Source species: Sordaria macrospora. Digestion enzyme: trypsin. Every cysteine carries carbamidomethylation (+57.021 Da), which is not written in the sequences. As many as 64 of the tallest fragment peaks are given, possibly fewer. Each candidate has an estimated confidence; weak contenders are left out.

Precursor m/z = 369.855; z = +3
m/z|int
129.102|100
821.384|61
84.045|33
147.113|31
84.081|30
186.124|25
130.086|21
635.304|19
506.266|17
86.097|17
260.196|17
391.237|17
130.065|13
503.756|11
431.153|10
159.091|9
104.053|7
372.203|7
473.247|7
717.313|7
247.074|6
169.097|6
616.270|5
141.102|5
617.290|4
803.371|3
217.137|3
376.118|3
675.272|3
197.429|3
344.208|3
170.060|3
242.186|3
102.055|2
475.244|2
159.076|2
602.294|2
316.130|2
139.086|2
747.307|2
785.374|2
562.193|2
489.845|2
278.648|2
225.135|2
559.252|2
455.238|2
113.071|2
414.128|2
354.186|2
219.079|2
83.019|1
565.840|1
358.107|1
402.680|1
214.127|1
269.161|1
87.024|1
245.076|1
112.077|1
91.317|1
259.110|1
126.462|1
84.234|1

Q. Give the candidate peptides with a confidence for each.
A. TGKWEDMLK [confident]

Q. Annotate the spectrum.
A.
mz,ion
147.11,y1+
260.20,y2+
391.24,y3+
506.27,y4+
635.30,y5+
821.38,y6+
475.24,y7++
503.76,y8++
159.08,b2+
473.25,b4+
602.29,b5+
717.31,b6+
129.10,y1-H2O+
130.09,y1-NH3+
242.19,y2-H2O+
617.29,y5-H2O+
803.37,y6-H2O+
402.68,y6-NH3++
269.16,b3-H2O+
455.24,b4-H2O+
186.12,internal GK
219.08,internal DM-CO
245.08,internal ED
247.07,internal DM
316.13,internal WE
358.11,internal EDM-H2O
372.20,internal GKW
376.12,internal EDM
431.15,internal WED
559.25,internal KWED
562.19,internal WEDM
84.05,E-H2O immonium
84.08,K-NH3 immonium
86.10,L/I immonium
102.06,E immonium
104.05,M immonium
159.09,W immonium

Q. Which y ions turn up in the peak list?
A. y1, y2, y3, y4, y5, y6, y7 and y8.

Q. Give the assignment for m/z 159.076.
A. m/z: 159.076 | Ion: b2+ | Description: the first 2 residues (TG), charge 1+

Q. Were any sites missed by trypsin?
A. 1 (after K3).